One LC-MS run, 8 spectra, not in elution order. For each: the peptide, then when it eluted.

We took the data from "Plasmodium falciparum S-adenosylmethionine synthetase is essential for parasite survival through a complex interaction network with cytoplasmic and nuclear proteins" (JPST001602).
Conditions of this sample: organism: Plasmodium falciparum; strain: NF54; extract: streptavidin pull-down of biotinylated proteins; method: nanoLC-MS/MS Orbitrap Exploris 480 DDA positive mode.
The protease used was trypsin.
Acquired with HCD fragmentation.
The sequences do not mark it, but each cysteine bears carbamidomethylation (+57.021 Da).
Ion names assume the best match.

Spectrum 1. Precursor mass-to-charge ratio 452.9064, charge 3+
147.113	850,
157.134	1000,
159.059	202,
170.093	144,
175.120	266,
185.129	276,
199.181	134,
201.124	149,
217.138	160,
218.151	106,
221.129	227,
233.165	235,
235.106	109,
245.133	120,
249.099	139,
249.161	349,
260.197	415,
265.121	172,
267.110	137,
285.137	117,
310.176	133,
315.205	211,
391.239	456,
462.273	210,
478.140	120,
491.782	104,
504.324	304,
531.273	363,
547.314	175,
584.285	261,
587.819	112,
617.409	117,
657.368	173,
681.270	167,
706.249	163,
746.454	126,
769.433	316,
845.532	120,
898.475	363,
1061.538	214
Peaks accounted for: 147.113 (y1 +K), 260.197 (y2 +L), 391.239 (y3 +M), 504.324 (y4 +I), 617.409 (y5 +L), 746.454 (y6 +E), 845.532 (y7 +V), 547.314 (y9-18(2+))
Best hit: NMEHVELIMLK
Reliability: 99%
RT (min): 31.5

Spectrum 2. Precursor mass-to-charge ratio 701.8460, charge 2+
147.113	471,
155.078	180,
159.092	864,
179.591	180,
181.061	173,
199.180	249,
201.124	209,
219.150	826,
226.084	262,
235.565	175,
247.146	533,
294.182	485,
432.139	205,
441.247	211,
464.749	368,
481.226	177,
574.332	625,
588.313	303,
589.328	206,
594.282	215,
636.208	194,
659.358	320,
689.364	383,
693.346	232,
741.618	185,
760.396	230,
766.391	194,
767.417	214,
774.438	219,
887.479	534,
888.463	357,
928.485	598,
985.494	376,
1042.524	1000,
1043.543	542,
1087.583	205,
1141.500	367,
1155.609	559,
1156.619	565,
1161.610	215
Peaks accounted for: 147.113 (y1 +K), 294.182 (y2 +F), 441.247 (y3 +F), 588.313 (y4 +F), 659.358 (y5 +A), 887.479 (y7 +DL), 226.084 (b2-17), 159.092 (Imm-W)
Best hit: QNSWDLAFFFK
Reliability: 99%
RT (min): 43.3

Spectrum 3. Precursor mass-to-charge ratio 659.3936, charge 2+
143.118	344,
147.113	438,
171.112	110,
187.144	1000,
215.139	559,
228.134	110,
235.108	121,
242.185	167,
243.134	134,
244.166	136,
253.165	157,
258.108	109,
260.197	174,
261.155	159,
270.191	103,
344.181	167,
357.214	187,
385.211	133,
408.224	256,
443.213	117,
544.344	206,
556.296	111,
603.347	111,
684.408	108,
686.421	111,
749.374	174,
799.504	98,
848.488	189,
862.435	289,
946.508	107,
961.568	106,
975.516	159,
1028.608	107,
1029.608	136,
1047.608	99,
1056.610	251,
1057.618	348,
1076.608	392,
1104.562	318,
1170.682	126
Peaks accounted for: 147.113 (y1 +K), 261.155 (y2 +N), 408.224 (y3 +F), 848.488 (y7), 961.568 (y8 +I), 1076.608 (y9 +D), 242.185 (b2 +LK), 357.214 (b3 +D), 1057.618 (b9), 443.213 (internal-DIVD)
Best hit: LKDIVDIIFNK
Reliability: 99%
Likely co-fragmented peptide: TLEILNLMDEK (2+), giving 215.139 (b2), 344.181 (b3), 862.435 (y7), 975.516 (y8), 1104.562 (y9)
RT (min): 38.8

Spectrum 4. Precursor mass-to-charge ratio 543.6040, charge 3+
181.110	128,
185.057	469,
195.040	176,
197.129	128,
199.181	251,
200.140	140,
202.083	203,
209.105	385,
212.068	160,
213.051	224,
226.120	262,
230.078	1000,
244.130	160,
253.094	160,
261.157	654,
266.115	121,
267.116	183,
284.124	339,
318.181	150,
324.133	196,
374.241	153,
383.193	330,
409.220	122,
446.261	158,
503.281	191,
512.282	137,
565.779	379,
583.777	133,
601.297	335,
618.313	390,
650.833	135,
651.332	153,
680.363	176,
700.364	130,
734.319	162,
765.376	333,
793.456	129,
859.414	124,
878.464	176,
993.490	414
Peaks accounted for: 261.157 (y2 +NK), 374.241 (y3 +I), 503.281 (y4 +E), 618.313 (y5 +D), 765.376 (y6 +F), 383.193 (y6(2+)), 878.464 (y7 +I), 993.490 (y8 +D), 565.779 (y9(2+) +H), 601.297 (y10(2+) +A), 650.833 (y11(2+) +V), 700.364 (y12(2+) +V), 230.078 (b2 +DN), 244.130 (y2-17), 212.068 (b2-18), 213.051 (b2-17), 734.319 (b7-17), 202.083 (a2), 181.110 (internal-AH-28), 209.105 (internal-AH), 253.094 (internal-HD), 324.133 (internal-AHD), 651.332 (y11(2+) M+1)
Best hit: DNVVAHDIFDEINK
Reliability: 99%
RT (min): 32.3

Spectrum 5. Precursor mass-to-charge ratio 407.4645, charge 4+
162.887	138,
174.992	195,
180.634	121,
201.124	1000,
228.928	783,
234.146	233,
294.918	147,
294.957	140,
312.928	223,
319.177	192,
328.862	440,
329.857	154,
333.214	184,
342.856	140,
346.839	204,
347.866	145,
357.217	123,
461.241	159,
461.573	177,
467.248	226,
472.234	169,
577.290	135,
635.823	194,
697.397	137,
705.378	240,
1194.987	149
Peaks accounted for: 234.146 (y2 +SK), 333.214 (y3 +V), 577.290 (y5 +DE), 705.378 (y6 +K), 319.177 (y8(3+) +HI), 342.856 (y9(3+) +A), 635.823 (y11(2+) +DE), 357.217 (b3 +DIK), 472.234 (b4 +D), 201.124 (a2)
Best hit: DIKDEAHIKDEVSK
Reliability: 99%
RT (min): 17.6

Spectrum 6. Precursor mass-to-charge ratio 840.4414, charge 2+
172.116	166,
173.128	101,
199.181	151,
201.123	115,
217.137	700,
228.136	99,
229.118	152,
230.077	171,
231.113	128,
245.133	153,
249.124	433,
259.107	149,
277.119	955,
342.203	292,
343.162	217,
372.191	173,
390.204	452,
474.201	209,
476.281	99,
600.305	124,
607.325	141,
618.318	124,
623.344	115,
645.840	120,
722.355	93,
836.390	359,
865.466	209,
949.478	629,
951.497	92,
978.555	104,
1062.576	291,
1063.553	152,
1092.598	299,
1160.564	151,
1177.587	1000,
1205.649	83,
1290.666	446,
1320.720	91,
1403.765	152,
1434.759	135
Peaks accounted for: 476.281 (y4), 607.325 (y5 +M), 722.355 (y6 +D), 836.390 (y7 +N), 949.478 (y8 +L), 1062.576 (y9 +I), 1177.587 (y10 +D), 1290.666 (y11 +I), 645.840 (y11(2+)), 1403.765 (y12 +L), 277.119 (b2 +EF), 390.204 (b3 +L), 618.318 (b5 +ID), 1160.564 (y10-17), 259.107 (b2-18), 372.191 (b3-18), 600.305 (b5-18), 249.124 (a2), 201.123 (internal-ID-28), 228.136 (internal-LN), 229.118 (internal-ID), 230.077 (internal-ND), 342.203 (internal-LID), 343.162 (internal-LND), 474.201 (internal-LNDM)
Best hit: EFLIDILNDMSNKK
Reliability: 99%
RT (min): 41.4

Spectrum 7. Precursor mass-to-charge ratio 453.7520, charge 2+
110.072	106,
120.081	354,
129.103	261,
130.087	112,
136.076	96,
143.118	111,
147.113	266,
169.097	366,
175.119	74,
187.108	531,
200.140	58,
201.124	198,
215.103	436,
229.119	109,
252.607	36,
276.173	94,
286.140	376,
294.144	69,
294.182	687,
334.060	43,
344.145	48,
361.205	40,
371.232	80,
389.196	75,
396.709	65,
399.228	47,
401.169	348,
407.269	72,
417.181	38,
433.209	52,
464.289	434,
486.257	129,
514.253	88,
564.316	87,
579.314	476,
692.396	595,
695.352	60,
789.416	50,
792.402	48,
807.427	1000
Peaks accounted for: 147.113 (y1 +K), 294.182 (y2 +F), 407.269 (y3 +L), 464.289 (y4 +G), 579.314 (y5 +D), 692.396 (y6 +I), 807.427 (y7 +D), 215.103 (b2 +VD), 129.103 (y1-18), 130.087 (y1-17), 276.173 (y2-18), 789.416 (y7-18), 187.108 (a2), 201.124 (internal-DI-28), 229.119 (internal-DI), 286.140 (internal-IDG), 344.145 (internal-DID), 399.228 (internal-IDGL), 401.169 (internal-DIDG), 433.209 (internal-DGLF), 120.081 (Imm-F)
Best hit: VDIDGLFK
Reliability: 99%
RT (min): 32.8

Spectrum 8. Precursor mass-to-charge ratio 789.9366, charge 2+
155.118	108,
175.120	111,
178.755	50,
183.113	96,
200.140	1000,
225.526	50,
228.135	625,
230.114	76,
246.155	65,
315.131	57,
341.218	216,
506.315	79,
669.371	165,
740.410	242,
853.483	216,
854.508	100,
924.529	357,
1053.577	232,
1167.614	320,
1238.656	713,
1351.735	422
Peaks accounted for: 175.120 (y1 +R), 246.155 (y2 +A), 506.315 (y4 +FL), 669.371 (y5 +Y), 740.410 (y6 +A), 853.483 (y7 +L), 924.529 (y8 +A), 1053.577 (y9 +E), 1167.614 (y10 +N), 1238.656 (y11 +A), 1351.735 (y12 +I), 228.135 (b2 +NI), 341.218 (b3 +I), 200.140 (a2), 315.131 (internal-ANE)
Best hit: NIIANEALAYFLAR
Reliability: 99%
RT (min): 43.9